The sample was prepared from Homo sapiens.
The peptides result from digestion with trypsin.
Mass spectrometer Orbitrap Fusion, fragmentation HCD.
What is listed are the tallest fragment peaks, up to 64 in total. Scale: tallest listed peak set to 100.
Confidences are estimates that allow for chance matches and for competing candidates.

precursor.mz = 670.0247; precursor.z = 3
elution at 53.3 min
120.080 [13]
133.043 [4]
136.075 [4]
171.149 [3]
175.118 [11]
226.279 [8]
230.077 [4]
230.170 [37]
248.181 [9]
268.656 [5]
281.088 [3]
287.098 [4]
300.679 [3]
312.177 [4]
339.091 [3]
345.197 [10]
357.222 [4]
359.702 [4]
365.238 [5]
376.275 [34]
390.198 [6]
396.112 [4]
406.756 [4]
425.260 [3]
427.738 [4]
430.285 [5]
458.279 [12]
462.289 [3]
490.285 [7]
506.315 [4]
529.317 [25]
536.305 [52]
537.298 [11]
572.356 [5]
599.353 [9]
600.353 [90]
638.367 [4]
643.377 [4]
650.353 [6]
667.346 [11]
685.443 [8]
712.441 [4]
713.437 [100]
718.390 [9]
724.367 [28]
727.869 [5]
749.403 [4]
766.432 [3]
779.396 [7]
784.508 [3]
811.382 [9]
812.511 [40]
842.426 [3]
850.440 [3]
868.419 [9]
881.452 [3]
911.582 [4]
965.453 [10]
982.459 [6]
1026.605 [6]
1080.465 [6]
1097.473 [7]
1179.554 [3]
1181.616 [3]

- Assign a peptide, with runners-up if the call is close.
  (tmt)-DIAALVVDNGSGMC(cam)K(tmt)
Conf.: 99%

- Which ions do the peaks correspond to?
  C(cam) immonium (133.043); int(DN) (230.077); cleaved tag (230.170); y2++ (268.656); int(DNG) (287.098); b1 (345.197); y1 (376.275); a2 (430.285); b2 (458.279); b3 (529.317); y2 (536.305); a4 (572.356); b4 (600.353); y3 (667.346); a5 (685.443); b5 (713.437); y4 (724.367); a6 (784.508); b6 (812.511); y6 (868.419); b7 (911.582); y7 (982.459); b8 (1026.605); y8-NH3 (1080.465)

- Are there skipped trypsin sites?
  None.

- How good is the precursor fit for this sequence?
  The theoretical m/z is 670.0251, which gives an error of -0.6 ppm.

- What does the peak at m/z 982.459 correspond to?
  Ion: y7. m/z: 982.459. Corresponds to the last 7 residues (NGSGMCK), charge 1+.